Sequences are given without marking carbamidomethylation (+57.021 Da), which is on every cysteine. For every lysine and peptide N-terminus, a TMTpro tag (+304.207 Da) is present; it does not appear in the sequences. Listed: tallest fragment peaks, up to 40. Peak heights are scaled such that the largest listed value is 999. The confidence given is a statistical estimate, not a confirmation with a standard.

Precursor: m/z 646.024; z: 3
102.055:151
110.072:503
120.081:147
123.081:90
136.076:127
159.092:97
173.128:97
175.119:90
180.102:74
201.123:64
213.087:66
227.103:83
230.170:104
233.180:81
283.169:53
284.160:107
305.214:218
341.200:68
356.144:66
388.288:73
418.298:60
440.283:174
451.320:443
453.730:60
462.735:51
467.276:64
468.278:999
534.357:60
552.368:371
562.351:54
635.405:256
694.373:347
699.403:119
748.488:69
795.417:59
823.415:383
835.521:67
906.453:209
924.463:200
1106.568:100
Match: YPEETLSLM[Oxidation]TK, 99%
Mods: oxidation on M9; Elemental formula: C74[13C]14H144N14[15N]4O27S; Calculated mass: 1935.0520 Da; Protein match: DNA-dependent protein kinase catalytic subunit (PRKDC, P78527); Residues: 3475-3485
Ion assignments:
102.055:151 <imm(E)>
110.072:503 <?>
120.081:147 <?>
123.081:90 <?>
136.076:127 <imm(Y)>
159.092:97 <?>
173.128:97 <int LS-CO>
175.119:90 <?>
180.102:74 <?>
201.123:64 <int LS>
213.087:66 <?>
227.103:83 <int PE>
230.170:104 <?>
233.180:81 <?>
283.169:53 <?>
284.160:107 <?>
305.214:218 <intact tag>
341.200:68 <y3-H2O^2>
356.144:66 <int PEE>
388.288:73 <?>
418.298:60 <?>
440.283:174 <a1>
451.320:443 <y1>
453.730:60 <?>
462.735:51 <?>
467.276:64 <?>
468.278:999 <b1>
534.357:60 <y2-H2O>
552.368:371 <y2>
562.351:54 <?>
635.405:256 <y3-CH4SO>
694.373:347 <b3>
699.403:119 <y3>
748.488:69 <y4-CH4SO>
795.417:59 <a4>
823.415:383 <b4>
835.521:67 <y5-CH4SO>
906.453:209 <b5-H2O>
924.463:200 <b5>
1106.568:100 <b7-H2O>

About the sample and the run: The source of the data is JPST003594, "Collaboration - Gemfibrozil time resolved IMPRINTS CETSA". Sample: Homo sapiens. Experimental condition: strain: PC3; fraction: 12. Digestion: trypsin. Instrument and fragmentation method: Q Exactive, HCD.